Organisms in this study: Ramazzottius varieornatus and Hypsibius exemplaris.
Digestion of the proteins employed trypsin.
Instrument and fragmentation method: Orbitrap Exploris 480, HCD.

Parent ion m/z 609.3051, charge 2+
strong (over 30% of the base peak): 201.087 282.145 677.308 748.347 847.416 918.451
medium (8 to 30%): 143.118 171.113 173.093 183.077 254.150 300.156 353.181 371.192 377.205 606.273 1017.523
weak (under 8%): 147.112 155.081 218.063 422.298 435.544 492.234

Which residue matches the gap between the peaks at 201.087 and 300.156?
Gap of 99.069 observed, consistent with residue mass 99.068 for valine (V).

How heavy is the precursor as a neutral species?
The m/z less the proton mass (1.00728), all multiplied by 2, is 1216.596 Da.

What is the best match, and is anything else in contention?
EAVAVAANDTEK
Match confidence: 99%

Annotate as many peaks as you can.
internal AV-CO (143.12); y1 (147.11); internal AV (171.11); a2 (173.09); b2-H2O (183.08); b2 (201.09); b3-H2O (282.15); b3 (300.16); b4-H2O (353.18); b4 (371.19); y3 (377.21); y4 (492.23); y5 (606.27); y6 (677.31); y7 (748.35); y8 (847.42); y9 (918.45); y10 (1017.52)

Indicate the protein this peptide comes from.
Dipeptidyl peptidase 3 (BV898_03598, A0A1W0X4J7, Hypsibius exemplaris), residues 332 to 343.